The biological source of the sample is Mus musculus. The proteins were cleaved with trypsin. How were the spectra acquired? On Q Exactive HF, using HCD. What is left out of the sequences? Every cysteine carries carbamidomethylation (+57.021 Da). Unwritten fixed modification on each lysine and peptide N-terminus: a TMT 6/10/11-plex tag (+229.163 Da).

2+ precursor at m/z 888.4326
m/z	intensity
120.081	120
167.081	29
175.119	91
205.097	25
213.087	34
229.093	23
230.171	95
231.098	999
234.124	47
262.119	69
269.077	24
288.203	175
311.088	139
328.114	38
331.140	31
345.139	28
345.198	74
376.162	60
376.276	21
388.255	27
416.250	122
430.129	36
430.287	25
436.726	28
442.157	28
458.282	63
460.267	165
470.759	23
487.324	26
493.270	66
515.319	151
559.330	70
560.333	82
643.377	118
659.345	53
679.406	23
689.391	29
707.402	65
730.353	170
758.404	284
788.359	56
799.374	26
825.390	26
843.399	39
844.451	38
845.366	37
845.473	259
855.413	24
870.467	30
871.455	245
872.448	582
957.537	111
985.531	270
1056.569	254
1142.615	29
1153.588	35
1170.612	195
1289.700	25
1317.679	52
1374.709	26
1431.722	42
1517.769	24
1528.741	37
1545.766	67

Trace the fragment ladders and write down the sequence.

Neutral precursor mass: 1774.851 Da, from m/z 888.4326 at charge 2+.

b ladder, starting at 1.007 for a proton, read from the N-terminus:
b1 416.250: +415.243 = W with the terminal +229.16
b2 515.319: +99.069 = V
b3 643.377: +128.058 = Q
b4 758.404: +115.027 = D
b5 872.448: +114.044 = N
b6 985.531: +113.083 = L/I
b7 1056.569: +71.038 = A
b8 1170.612: +114.043 = N
b9 1317.679: +147.067 = F
b10 1374.709: +57.030 = G
b11 1431.722: +57.013 = G
b12 1545.766: +114.044 = N
Between the last b ion and the whole peptide (MH+ - H2O): 212.08 = a gap (could be D + P, in either order)

Putting the steps together: WVQDNLANFGGN[212.08 Da]. This is not a full sequence. L = Leu or Ile.

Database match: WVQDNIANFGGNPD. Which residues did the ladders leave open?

The gap of 212.08 is PD, calculated 212.080.
Whole peptide: calculated 1774.848 Da, measured 1774.851.

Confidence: confident, 99%
Explained peaks: F immonium (120.081) | int(FG) (205.097) | y2-H2O (213.087) | int(GGN) (229.093) | cleaved tag (230.171) | y2 (231.098) | int(NF-CO) (234.124) | int(NF) (262.119) | y3-NH3 (328.114) | y3 (345.139) | int(NFGG) (376.162) | a1 (388.255) | b1 (416.250) | y5-NH3 (442.157) | a2 (487.324) | b2 (515.319) | b3 (643.377) | b4 (758.404) | a5 (844.451) | b5-NH3 (855.413) | b5 (872.448) | a6 (957.537) | b6 (985.531) | b7 (1056.569) | a8 (1142.615) | b8-NH3 (1153.588) | b8 (1170.612) | b9 (1317.679) | b10 (1374.709) | b11 (1431.722) | a12 (1517.769) | b12-NH3 (1528.741) | b12 (1545.766)